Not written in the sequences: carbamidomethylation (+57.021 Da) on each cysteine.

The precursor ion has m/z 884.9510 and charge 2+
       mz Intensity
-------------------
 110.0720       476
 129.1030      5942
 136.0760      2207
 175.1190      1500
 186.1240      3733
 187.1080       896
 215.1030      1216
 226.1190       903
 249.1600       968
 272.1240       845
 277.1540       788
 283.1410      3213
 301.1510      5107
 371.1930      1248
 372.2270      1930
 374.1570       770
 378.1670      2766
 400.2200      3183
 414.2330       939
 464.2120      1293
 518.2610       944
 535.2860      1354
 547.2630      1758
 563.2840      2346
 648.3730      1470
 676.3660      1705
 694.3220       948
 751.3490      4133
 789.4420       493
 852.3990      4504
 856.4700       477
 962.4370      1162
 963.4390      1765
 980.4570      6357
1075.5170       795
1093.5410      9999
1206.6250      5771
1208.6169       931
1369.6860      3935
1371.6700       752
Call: GKDVYIIQTGFGGNGSR, probability 99%
Modified residues: none | Precursor error: -1.7 ppm | Matched intensity: 80% | Cleavages seen: 11 of 16 | From protein: ribose-phosphate diphosphokinase (NCU01786, Q1K4Q8) | Protein positions: 51-67 | Order taken from the database: G1-K2, G12-S16
Peaks accounted for:
mz,ion
136.0760,Imm-Y
175.1190,y1
186.1240,b2
187.1080,internal-DV-CO
215.1030,internal-DV
249.1600,internal-YI-CO
277.1540,internal-YI
283.1410,b3-H2O
301.1510,b3
372.2270,a4
378.1670,internal-DVY
400.2200,b4
535.2860,a5
547.2630,y6
563.2840,b5
648.3730,a6
676.3660,b6
694.3220,y7
751.3490,y8
852.3990,y9
962.4370,y10-H2O
980.4570,y10
1093.5410,y11
1206.6250,y12
1369.6860,y13

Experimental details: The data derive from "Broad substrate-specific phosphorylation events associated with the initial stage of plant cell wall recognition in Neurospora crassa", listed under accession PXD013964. Biological source: Neurospora crassa. Conditions of this sample: strain: FGSC 2489; genotype: wild type; medium: Vogel's salts, pre-grown on 2% sucrose; treatment: D-xylose; dose: 2 mM; time: 2 minute. Protease: trypsin. The measurements were made on Q Exactive.